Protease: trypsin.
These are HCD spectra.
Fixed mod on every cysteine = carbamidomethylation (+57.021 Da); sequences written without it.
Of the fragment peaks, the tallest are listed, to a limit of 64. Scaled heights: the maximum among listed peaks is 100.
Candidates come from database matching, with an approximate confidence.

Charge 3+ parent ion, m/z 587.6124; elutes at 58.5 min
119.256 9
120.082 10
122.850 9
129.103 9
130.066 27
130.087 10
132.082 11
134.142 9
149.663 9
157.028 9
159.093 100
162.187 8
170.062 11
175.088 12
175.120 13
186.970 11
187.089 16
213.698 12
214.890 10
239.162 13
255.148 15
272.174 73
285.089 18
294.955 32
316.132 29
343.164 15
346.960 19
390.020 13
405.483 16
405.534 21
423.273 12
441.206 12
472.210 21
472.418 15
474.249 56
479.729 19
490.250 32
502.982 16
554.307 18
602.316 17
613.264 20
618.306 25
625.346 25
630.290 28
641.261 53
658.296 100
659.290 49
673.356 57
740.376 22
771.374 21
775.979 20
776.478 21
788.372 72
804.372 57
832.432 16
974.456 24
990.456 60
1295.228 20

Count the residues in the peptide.
Residue count: 14.

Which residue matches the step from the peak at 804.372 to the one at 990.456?
Gap 186.084: tryptophan (W), residue mass 186.079.

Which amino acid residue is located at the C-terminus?
R, that is, arginine.

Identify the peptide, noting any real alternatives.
{"WEDNIIWDAQAM(+15.99)PR": "high", "WEDNIIW(+15.99)DAQAMPR": "very low"}
The fragments leave the site open.

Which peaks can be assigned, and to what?
159.093 [W immonium]; 272.174 [y2]; 990.456 [y8]; 804.372 [y7]; 641.261 [b5-NH3]; 490.250 [y4]; 316.132 [b2]; 625.346 [y6-CH4SO]; 618.306 [y5]; 740.376 [y7-CH4SO]; 771.374 [b6]; 472.210 [int. EDNI]; 554.307 [y5-CH4SO]; 343.164 [int. DNI]; 255.148 [y2-NH3]; 175.120 [y1]

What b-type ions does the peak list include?
b2 and b6.

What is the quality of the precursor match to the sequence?
The calculated m/z is 587.6069, so the error is +9.4 ppm.